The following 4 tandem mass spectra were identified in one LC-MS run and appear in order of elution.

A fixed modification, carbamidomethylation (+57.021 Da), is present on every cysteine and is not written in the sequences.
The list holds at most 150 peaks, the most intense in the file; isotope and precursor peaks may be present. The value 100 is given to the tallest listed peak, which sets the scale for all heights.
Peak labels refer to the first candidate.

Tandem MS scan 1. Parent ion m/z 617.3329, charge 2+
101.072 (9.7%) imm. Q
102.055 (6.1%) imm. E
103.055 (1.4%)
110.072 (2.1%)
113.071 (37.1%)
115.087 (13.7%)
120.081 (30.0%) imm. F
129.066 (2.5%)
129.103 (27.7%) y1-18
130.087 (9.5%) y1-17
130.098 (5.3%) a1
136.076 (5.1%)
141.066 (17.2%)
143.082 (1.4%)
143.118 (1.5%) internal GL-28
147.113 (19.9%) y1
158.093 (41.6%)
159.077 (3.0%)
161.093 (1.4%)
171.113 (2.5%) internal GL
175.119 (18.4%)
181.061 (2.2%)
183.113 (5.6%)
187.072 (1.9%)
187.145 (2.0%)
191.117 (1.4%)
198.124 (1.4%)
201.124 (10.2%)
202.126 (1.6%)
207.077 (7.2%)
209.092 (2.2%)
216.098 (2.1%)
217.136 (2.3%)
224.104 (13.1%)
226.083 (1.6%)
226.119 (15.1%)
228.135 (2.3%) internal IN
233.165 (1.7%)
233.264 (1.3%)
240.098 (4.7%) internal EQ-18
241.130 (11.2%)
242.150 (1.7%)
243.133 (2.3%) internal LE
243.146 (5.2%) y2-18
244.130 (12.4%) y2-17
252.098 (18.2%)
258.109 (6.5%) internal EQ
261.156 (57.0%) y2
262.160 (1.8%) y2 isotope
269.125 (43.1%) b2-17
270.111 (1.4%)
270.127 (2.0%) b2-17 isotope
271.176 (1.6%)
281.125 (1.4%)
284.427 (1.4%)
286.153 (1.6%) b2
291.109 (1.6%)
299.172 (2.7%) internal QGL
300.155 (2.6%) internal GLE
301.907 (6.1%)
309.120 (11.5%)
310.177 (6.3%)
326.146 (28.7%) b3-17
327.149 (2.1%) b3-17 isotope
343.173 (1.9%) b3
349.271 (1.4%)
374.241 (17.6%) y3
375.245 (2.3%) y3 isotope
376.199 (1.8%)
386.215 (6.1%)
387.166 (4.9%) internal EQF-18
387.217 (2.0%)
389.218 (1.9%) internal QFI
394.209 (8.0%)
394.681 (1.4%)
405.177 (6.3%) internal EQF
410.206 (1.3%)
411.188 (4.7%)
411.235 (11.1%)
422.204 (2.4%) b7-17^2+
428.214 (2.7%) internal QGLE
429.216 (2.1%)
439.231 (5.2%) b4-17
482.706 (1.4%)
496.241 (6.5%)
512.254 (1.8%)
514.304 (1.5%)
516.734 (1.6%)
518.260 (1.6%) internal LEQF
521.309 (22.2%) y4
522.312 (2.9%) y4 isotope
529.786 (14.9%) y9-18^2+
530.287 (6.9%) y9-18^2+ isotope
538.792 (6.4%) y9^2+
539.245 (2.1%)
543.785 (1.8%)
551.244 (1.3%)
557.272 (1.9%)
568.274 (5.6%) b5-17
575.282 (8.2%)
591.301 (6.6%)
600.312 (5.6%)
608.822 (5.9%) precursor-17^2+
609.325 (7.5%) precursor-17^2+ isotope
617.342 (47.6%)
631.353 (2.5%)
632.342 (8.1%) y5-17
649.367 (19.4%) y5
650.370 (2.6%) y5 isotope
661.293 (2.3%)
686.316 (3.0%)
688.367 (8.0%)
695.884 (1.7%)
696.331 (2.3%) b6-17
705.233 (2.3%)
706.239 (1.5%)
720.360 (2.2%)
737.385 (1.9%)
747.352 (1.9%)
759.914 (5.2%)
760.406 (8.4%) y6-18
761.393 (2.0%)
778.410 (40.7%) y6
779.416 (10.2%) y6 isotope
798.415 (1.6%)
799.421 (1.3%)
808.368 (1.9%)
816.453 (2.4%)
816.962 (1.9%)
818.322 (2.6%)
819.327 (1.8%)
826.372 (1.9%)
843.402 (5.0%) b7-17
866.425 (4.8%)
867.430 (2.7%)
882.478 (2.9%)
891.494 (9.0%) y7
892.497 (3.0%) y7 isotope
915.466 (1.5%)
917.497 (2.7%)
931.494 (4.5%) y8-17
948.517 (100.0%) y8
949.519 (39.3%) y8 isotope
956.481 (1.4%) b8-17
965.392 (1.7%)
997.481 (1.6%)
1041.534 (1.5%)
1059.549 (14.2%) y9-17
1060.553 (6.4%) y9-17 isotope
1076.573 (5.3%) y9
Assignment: R[Deamidated]QGLEQFINK, high
Mods: citrullination on R1
Protein: Sorting nexin-12 (SNX12, Q9UMY4)

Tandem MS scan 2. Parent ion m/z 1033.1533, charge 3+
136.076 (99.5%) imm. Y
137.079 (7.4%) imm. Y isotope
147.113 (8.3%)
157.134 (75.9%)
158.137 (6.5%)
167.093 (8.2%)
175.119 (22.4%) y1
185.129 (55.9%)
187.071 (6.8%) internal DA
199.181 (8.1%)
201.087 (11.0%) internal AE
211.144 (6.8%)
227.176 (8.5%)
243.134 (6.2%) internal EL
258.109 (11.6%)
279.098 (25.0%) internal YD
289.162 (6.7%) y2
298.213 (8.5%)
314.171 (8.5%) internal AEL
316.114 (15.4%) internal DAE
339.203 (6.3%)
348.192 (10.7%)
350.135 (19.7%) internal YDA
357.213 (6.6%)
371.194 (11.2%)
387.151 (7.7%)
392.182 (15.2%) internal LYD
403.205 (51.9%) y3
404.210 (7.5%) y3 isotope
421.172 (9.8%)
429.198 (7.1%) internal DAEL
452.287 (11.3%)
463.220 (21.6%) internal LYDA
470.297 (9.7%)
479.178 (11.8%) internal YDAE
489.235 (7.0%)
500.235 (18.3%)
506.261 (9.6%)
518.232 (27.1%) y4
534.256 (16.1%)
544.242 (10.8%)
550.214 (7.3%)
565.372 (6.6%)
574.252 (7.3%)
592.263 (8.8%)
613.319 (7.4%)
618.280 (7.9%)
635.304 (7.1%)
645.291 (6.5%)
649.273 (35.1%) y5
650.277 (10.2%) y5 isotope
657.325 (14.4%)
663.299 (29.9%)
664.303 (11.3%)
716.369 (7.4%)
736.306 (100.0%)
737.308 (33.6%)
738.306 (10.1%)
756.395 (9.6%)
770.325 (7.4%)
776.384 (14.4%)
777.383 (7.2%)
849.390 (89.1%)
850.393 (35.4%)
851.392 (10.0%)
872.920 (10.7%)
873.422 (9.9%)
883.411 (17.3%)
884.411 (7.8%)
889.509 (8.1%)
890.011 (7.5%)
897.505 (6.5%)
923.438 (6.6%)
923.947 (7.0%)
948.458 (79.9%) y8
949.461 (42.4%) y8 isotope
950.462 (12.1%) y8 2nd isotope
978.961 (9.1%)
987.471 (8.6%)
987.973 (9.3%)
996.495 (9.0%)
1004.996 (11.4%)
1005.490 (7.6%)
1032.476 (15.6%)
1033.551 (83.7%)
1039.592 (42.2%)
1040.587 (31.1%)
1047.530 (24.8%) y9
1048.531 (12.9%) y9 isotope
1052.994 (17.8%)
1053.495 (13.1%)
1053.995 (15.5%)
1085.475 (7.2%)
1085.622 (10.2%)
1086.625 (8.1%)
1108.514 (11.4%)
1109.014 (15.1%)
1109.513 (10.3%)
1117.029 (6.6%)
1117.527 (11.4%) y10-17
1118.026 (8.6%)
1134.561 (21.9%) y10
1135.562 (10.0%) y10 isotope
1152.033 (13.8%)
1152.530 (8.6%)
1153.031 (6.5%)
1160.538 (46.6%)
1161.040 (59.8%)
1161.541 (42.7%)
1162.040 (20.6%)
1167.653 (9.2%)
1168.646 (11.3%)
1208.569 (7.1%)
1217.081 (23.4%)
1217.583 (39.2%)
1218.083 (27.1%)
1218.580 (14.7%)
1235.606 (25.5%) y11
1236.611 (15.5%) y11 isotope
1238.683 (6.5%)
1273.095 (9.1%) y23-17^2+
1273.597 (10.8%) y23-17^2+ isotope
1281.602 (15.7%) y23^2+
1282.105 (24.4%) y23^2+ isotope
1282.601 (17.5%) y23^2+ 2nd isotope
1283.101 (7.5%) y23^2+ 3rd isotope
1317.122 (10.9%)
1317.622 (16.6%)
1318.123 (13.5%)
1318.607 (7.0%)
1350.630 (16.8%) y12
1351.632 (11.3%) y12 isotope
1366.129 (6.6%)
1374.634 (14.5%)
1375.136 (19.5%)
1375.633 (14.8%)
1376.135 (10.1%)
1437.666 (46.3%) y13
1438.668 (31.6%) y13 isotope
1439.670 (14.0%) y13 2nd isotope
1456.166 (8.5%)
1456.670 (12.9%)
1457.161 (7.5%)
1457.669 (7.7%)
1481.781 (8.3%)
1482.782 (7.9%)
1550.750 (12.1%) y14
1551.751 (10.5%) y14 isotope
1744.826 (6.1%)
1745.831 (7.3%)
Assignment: [Carbamyl]-TLYDAELSQMQSHISDTSVVLSMDNNR, fairly high
Mods: carbamylation on the N-terminus
Protein: Keratin, type II cytoskeletal 3 (KRT3, P12035)

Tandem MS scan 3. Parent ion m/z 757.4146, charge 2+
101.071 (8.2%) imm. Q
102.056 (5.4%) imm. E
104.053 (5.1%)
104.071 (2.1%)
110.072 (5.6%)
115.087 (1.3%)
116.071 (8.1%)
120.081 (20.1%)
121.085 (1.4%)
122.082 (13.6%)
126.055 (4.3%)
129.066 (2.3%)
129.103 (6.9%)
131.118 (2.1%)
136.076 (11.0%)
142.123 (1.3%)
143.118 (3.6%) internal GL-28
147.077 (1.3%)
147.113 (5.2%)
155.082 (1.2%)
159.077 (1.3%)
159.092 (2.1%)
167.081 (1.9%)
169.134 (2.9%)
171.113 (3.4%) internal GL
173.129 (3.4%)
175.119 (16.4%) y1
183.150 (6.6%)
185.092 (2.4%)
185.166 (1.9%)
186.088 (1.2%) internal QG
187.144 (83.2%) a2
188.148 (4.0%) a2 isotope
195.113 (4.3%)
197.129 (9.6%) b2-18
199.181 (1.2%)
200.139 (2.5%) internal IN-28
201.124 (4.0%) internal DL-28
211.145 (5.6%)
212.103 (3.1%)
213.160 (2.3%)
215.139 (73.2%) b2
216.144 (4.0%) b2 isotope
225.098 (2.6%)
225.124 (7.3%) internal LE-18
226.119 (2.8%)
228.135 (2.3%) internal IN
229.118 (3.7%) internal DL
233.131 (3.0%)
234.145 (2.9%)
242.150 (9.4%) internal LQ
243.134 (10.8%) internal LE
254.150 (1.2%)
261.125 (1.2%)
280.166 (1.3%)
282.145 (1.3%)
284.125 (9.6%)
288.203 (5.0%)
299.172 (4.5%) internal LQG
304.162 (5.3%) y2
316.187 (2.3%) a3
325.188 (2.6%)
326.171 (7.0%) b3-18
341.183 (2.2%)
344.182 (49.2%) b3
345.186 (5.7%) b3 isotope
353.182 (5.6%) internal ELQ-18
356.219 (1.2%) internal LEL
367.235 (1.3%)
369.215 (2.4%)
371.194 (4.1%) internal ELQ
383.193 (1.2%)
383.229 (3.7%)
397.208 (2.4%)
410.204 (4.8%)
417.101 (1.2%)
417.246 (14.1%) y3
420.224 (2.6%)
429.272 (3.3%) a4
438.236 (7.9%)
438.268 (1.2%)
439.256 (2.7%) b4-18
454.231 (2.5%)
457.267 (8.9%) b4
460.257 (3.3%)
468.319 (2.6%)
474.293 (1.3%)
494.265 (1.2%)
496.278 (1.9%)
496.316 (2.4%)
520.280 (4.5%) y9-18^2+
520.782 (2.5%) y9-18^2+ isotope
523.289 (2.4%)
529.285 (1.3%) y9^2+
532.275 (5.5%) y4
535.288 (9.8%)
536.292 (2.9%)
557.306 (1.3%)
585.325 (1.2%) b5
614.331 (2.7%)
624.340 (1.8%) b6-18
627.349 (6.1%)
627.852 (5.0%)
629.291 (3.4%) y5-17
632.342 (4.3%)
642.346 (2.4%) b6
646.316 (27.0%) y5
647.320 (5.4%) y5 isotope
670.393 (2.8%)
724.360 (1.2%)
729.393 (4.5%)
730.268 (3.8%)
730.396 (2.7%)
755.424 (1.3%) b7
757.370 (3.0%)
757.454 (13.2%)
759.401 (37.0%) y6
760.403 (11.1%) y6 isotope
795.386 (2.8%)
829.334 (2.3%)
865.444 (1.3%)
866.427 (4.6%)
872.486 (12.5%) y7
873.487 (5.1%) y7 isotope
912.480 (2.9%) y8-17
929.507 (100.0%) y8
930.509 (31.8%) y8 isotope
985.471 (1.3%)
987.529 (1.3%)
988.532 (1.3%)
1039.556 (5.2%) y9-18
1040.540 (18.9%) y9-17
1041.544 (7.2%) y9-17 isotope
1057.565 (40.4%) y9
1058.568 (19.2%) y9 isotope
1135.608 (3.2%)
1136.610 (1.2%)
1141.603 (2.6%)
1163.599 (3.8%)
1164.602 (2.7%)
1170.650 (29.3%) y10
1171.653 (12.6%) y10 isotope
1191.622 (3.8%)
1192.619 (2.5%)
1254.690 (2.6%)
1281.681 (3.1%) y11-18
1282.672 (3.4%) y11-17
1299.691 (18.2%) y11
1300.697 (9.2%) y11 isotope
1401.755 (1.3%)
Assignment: TLELQGLINDLQ[Deamidated]R, high
Mods: deamidation on Q12
Protein: Desmoplakin (DSP, P15924)

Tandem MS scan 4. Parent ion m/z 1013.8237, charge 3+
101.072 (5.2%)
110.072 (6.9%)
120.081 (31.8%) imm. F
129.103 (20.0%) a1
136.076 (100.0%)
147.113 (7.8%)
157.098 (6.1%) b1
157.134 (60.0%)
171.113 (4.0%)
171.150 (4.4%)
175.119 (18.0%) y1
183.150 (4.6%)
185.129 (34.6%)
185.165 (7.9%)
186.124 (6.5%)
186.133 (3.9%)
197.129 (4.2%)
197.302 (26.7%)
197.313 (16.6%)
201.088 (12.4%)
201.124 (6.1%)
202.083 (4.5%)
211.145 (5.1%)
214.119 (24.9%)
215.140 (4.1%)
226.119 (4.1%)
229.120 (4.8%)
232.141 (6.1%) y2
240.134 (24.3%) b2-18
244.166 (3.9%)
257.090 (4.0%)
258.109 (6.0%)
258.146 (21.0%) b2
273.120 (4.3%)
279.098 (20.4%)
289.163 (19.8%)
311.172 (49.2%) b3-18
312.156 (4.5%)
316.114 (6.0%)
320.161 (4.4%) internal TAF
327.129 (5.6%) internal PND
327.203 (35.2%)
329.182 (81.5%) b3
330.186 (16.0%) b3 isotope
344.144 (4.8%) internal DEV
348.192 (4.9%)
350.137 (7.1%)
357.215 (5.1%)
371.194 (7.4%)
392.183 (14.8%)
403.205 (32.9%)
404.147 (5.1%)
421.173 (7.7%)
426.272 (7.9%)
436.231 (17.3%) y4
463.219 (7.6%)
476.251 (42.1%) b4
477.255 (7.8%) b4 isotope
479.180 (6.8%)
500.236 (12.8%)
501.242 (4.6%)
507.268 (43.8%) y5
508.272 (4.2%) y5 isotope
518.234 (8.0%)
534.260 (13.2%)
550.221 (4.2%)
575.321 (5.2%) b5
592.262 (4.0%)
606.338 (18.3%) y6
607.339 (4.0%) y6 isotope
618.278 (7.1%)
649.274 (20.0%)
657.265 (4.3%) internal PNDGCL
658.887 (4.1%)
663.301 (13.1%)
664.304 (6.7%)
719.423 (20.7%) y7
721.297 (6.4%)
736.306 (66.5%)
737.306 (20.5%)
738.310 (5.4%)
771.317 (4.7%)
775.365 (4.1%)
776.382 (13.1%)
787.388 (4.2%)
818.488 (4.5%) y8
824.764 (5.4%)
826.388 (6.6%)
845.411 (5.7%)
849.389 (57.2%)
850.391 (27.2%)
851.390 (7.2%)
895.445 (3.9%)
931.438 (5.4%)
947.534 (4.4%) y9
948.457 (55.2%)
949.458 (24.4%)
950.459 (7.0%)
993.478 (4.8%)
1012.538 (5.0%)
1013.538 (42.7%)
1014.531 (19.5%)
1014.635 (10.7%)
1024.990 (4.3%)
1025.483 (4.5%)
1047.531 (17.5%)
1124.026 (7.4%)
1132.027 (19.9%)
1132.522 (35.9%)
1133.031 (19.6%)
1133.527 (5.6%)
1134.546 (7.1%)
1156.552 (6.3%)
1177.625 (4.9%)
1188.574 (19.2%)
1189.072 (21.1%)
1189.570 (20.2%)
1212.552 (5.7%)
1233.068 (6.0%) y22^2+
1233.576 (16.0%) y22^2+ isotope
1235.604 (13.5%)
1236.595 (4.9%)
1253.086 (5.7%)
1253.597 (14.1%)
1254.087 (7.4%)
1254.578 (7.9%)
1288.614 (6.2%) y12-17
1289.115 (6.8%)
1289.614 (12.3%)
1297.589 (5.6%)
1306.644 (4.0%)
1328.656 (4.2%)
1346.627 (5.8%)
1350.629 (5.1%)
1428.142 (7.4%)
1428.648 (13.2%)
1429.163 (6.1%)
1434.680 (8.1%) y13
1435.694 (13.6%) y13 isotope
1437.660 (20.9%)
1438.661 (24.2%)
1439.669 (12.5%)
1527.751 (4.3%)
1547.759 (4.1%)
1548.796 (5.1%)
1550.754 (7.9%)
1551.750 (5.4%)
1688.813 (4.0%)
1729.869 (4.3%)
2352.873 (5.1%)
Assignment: [Carbamyl]-ITAFVPNDGCLNFIEENDEVLVAGFGR, high
Mods: carbamylation on the N-terminus
Protein: Small ribosomal subunit protein uS12 (RPS23, P62266)

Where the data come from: The origin of the sample is Homo sapiens. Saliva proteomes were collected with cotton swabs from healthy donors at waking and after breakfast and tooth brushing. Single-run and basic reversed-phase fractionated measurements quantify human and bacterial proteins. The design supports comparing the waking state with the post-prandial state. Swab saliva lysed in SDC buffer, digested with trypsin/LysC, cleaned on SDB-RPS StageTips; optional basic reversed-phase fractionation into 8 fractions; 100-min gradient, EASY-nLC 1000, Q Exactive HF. Sample conditions: material: saliva; clinical group: healthy; fraction: 2. The digest was prepared with trypsin. Fragment ions were generated by HCD.